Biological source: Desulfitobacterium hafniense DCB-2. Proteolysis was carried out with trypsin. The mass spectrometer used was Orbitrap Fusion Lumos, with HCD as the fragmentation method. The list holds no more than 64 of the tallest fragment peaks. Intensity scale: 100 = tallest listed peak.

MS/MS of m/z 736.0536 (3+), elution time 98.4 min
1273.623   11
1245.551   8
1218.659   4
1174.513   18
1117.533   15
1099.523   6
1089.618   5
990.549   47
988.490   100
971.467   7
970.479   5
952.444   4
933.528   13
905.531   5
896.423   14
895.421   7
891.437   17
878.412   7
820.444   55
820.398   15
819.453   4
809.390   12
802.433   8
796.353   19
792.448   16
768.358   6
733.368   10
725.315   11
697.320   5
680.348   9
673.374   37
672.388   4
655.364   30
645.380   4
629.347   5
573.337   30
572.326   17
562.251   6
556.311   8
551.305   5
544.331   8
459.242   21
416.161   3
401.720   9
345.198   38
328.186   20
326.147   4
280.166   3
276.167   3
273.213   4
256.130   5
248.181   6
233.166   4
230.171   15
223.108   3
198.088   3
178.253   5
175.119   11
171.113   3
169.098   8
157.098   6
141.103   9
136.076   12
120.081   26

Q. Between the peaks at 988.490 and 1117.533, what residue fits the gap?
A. Subtraction gives 129.043, which matches the residue mass of glutamate (E) (129.043).

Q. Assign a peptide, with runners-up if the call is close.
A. (tmt)-N(deam)NITFIGVEPASC(cam)PSLTR
Assignment confidence: fairly confident, 95%

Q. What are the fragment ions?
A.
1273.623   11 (y(12))
1245.551   8 (unknown)
1218.659   4 (b(9))
1174.513   18 (unknown)
1117.533   15 (y(10))
1099.523   6 (y(10)-H2O)
1089.618   5 (b(8))
990.549   47 (b(7))
988.490   100 (y(9))
971.467   7 (y(9)-NH3)
970.479   5 (y(9)-H2O)
952.444   4 (unknown)
933.528   13 (b(6))
905.531   5 (a(6))
896.423   14 (unknown)
895.421   7 (unknown)
891.437   17 (y(8))
878.412   7 (unknown)
820.444   55 (b(5))
820.398   15 (y(7))
819.453   4 (unknown)
809.390   12 (unknown)
802.433   8 (b(5)-H2O)
796.353   19 (unknown)
792.448   16 (a(5))
768.358   6 (unknown)
733.368   10 (y(6))
725.315   11 (unknown)
697.320   5 (unknown)
680.348   9 (unknown)
673.374   37 (b(4))
672.388   4 (unknown)
655.364   30 (b(4)-H2O)
645.380   4 (a(4))
629.347   5 (unknown)
573.337   30 (y(5))
572.326   17 (b(3))
562.251   6 (unknown)
556.311   8 (y(5)-NH3)
551.305   5 (unknown)
544.331   8 (a(3))
459.242   21 (b(2))
416.161   3 (int PASC(cam))
401.720   9 (unknown)
345.198   38 (b(1))
328.186   20 (unknown)
326.147   4 (unknown)
280.166   3 (unknown)
276.167   3 (y(2))
273.213   4 (unknown)
256.130   5 (int PAS)
248.181   6 (unknown)
233.166   4 (unknown)
230.171   15 (cleaved tag)
223.108   3 (unknown)
198.088   3 (unknown)
178.253   5 (unknown)
175.119   11 (y(1))
171.113   3 (int IG)
169.098   8 (int PA)
157.098   6 (int GV)
141.103   9 (int PA-CO)
136.076   12 (unknown)
120.081   26 (imm(F))